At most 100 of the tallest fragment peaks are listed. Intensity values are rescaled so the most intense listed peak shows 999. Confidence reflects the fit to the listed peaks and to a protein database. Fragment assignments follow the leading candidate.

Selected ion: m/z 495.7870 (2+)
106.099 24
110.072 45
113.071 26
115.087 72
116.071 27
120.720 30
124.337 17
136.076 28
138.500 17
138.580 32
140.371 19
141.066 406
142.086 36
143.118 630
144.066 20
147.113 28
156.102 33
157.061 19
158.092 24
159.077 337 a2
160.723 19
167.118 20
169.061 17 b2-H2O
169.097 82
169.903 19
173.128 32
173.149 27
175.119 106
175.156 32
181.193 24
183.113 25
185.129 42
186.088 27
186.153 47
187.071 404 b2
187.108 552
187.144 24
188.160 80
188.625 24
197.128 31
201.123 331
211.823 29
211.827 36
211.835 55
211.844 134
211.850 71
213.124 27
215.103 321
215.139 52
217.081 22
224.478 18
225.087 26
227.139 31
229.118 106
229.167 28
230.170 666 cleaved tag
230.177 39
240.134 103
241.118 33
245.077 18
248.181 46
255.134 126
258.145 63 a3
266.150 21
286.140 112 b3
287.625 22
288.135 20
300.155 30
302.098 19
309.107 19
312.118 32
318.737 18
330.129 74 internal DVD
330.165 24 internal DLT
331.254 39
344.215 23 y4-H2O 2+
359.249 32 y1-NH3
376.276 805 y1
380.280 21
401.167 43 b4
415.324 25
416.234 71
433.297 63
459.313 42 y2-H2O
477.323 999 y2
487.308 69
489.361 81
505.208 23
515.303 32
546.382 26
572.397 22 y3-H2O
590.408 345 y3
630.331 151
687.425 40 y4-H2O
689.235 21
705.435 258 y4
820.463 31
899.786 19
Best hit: ADVDLTK(tmt) (confidence 0.95)
PTMs: a TMT 6/10/11-plex tag on K7; Theoretical neutral mass: 989.5596 Da; Cleavages seen: 5 of 6

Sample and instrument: Sample organism: Drosophila melanogaster. Experimental condition: material: whole embryos; time: 3-5 h after egg laying (post-MZT); extract: iPOND streptavidin pull-down of EdU-labelled nascent chromatin; multiplexed conditions: EdU pulse and thymidine chase replicates. Peptides were generated by digestion with trypsin. Precursor fragmentation: HCD.